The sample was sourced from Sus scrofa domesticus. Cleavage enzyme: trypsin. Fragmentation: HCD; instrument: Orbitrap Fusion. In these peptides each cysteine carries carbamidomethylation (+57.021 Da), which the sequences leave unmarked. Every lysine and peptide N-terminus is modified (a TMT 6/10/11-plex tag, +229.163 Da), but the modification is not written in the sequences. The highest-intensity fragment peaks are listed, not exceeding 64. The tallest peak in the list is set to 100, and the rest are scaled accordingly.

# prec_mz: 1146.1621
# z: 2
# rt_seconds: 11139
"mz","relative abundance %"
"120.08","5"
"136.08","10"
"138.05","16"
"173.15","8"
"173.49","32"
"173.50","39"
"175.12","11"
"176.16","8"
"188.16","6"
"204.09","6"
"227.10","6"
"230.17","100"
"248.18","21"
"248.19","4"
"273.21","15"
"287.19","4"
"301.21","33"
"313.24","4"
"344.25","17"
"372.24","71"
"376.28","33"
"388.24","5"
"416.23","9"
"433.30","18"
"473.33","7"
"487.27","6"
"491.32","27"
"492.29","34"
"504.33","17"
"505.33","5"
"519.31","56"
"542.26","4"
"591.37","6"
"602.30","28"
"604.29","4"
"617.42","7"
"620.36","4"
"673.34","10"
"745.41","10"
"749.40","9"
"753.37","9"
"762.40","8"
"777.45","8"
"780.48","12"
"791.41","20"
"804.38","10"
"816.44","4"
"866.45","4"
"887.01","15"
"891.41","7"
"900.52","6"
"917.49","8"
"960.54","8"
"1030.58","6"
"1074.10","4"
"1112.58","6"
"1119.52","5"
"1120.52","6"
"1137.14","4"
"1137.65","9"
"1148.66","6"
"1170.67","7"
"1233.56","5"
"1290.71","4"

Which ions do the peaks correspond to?
ion	m/z
imm. F	120.08
y1	175.12
internal-PE	227.10
whole tag	230.17
a1	273.21
b1	301.21
a2	344.25
b2	372.24
a3	491.32
y4	492.29
b3	519.31
b5	745.41
y7	791.41
b6	816.44
y14(2+)	887.01
b13(2+)	900.52
b7	917.49
y15(2+)	960.54
b8	1030.58
precursor-17(2+)	1137.65
y8	1148.66

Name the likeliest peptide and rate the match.
AAFPEATIIKPSDIFGR (0.99)

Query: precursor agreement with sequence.
The m/z calculates to 1146.1618, so the error is +0.2 ppm.

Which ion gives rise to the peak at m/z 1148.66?
m/z 1148.66, ion y8, the last 8 residues (KPSDIFGR), charge 1+.